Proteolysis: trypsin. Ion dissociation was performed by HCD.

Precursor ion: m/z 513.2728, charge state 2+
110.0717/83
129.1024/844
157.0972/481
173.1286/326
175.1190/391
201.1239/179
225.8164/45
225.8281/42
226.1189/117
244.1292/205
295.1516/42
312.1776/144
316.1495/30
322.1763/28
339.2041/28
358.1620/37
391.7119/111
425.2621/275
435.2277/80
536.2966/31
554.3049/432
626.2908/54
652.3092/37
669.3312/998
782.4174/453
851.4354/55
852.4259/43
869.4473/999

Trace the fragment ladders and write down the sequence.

At charge 2+, a precursor m/z of 513.2728 gives a neutral mass of 1024.531 Da.

Beginning at water plus a proton (19.018), read the y ions from the C-terminus:
y1 175.1190: +156.1012 = R
y2 312.1776: +137.0586 = H
y3 425.2621: +113.0845 = L/I
y4 554.3049: +129.0428 = E
y5 669.3312: +115.0263 = D
y6 782.4174: +113.0862 = L/I
y7 869.4473: +87.0299 = S
The whole peptide (MH+) lies 156.09 above the last y ion, matching a gap (could be R, or G + V, in either order)

For the b series, read from the N-terminus and start from a proton (1.007):
b? 157.0972: +156.0899 = a gap (could be R, or G + V, in either order)
b? 244.1292: +87.0320 = S

Putting the steps together: {156.0899}SLDELHR. This is not a full sequence. I and L are not distinguished.

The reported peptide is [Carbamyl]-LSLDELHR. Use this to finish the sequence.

156.0899 = [Carbamyl]-L (calculated 156.090)
Whole peptide: calculated 1024.530 Da, measured 1024.531.

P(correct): 90%
Explained peaks: immonium H = 110.0717 | a1 = 129.1024 | b1 = 157.0972 | internal SL-CO = 173.1286 | y1 = 175.1190 | internal SL = 201.1239 | b2-H2O = 226.1189 | b2 = 244.1292 | y2-NH3 = 295.1516 | y2 = 312.1776 | internal SLD = 316.1495 | b3-H2O = 339.2041 | internal LDE = 358.1620 | y6^2 = 391.7119 | y3 = 425.2621 | y7^2 = 435.2277 | y4-H2O = 536.2966 | y4 = 554.3049 | y5-NH3 = 652.3092 | y5 = 669.3312 | y6 = 782.4174 | y7-NH3 = 852.4259 | y7 = 869.4473